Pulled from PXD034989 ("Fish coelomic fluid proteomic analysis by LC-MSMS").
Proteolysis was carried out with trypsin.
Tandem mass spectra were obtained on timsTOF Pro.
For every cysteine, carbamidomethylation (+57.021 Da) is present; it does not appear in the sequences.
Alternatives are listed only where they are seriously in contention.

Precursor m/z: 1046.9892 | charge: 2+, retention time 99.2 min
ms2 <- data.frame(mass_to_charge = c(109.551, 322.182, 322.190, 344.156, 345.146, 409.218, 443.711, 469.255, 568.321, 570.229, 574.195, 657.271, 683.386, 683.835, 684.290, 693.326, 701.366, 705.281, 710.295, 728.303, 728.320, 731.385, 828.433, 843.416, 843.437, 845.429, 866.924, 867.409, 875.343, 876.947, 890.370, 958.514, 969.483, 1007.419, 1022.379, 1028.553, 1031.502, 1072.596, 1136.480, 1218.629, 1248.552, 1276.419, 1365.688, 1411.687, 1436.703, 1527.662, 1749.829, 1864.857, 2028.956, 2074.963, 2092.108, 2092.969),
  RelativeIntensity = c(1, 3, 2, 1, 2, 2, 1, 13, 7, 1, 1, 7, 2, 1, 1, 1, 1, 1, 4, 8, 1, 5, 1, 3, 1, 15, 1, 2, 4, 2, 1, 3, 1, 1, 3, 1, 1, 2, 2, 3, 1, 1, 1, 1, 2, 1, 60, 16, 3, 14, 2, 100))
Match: DLDPDTAM(+15.99)M(+15.99)LINYVFFR (0.99)
Molecular formula: C94H141N21O29S2; Precursor mass error: -0.3 ppm; Cleavages seen: 12 of 16; Protein: Alpha-1-antiproteinase-like protein (antiprot1, A0A8C7PFG9); Neutral mass: 2091.964 Da; Residues the ladder does not order: D1-L2, P4-T6, F16-R17
Ions assigned: y2 (322.190), y3 (469.255), y4 (568.321), y5 (731.385), y6 (845.429), y7 (958.514), y9 (1218.629), y11 (1436.703), y14 (1749.829), y15 (1864.857), b6 (657.271), b7 (728.303), b8 (875.343), b9 (1022.379), b11 (1248.552), b7-H2O (710.295), parent (2092.969)